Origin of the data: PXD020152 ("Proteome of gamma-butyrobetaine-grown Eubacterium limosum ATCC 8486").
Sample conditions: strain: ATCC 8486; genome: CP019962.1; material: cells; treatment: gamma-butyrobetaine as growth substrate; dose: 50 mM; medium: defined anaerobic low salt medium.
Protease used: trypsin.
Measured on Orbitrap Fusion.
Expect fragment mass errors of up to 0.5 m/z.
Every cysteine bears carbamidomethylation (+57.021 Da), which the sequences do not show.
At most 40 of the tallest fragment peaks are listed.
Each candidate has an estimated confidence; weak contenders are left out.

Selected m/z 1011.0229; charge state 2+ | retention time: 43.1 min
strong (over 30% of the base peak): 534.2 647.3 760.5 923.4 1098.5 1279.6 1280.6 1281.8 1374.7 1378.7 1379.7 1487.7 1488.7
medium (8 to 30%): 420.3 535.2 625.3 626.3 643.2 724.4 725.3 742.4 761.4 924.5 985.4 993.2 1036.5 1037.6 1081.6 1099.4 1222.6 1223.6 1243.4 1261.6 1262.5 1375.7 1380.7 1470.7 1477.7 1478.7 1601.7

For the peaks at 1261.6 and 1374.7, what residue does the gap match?
Gap: 113.1 | Match: leucine or isoleucine (L/I) | Residue mass: 113.1

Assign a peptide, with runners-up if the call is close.
DATANAVVGDALYIINCIK (secure)

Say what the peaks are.
420.3 (y3), 534.2 (y4), 535.2 (y4+i), 625.3 (b7-H2O), 643.2 (b7), 647.3 (y5), 724.4 (b8-H2O), 725.3 (b8-NH3), 742.4 (b8), 760.5 (y6), 761.4 (y6+i), 923.4 (y7), 924.5 (y7+i), 985.4 (b11), 1036.5 (y8), 1081.6 (b12-NH3), 1098.5 (b12), 1099.4 (b12+i), 1222.6 (y10), 1223.6 (y10+i), 1261.6 (b13), 1262.5 (b13+i), 1279.6 (y11), 1280.6 (y11+i), 1374.7 (b14), 1375.7 (b14+i), 1378.7 (y12), 1379.7 (y12+i), 1470.7 (b15-NH3), 1477.7 (y13), 1478.7 (y13+i), 1487.7 (b15), 1488.7 (b15+i), 1601.7 (b16)

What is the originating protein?
Homoserine dehydrogenase (B2M23_13935, A0AAC9W3X8), residues 302 to 320; number of other genes with the same peptide: 1.

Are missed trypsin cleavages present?
The peptide contains none.